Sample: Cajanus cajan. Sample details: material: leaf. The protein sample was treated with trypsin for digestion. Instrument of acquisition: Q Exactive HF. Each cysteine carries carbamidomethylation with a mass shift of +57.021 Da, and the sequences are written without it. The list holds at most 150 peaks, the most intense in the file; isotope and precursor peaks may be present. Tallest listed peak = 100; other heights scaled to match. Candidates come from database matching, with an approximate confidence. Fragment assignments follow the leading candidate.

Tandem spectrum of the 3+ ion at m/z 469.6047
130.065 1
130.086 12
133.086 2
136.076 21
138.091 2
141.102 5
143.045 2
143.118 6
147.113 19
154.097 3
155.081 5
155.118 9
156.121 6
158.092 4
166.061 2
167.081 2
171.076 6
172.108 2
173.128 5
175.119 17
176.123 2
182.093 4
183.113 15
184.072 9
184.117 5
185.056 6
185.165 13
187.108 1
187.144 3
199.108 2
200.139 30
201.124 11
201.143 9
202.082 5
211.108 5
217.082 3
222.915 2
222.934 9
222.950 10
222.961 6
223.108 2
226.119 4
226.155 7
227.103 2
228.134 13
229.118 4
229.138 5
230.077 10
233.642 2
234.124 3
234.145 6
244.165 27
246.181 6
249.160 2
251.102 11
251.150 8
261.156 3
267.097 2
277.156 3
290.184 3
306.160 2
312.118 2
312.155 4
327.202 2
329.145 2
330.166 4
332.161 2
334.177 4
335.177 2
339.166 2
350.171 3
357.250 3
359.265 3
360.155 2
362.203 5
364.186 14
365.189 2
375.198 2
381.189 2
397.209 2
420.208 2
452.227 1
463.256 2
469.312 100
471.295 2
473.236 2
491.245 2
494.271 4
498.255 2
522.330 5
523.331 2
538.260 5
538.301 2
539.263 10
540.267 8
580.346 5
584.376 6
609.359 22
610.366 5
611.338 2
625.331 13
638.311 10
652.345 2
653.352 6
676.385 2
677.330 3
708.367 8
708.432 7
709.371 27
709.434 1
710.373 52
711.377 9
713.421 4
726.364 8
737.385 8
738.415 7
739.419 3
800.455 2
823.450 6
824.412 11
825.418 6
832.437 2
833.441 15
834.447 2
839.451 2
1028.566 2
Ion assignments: 130.086: y1-NH3 | 147.113: y1 | 226.155: y2-H2O | 244.165: y2 | 251.150: b2 | 357.250: y3 | 471.295: y4 | 494.271: b4 | 584.376: y5 | 676.385: b6-H2O | 713.421: y6 | 800.455: y7 | 1028.566: y9
Proposed sequence: LHKDISELNLPK
Posterior probability: 90%
Next best: n/a
Formula: C63H107N17O19; Calculated mass: 1405.7929 Da; Mass error: -0.5 ppm; Matched intensity: 11%; Bond coverage: 10 of 11; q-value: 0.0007; Protein: NEDD8-conjugating enzyme Ubc12 (KK1_013023, A0A151TI36); Protein's organism: Cajanus cajan; Precursor neutral mass: 1405.792 Da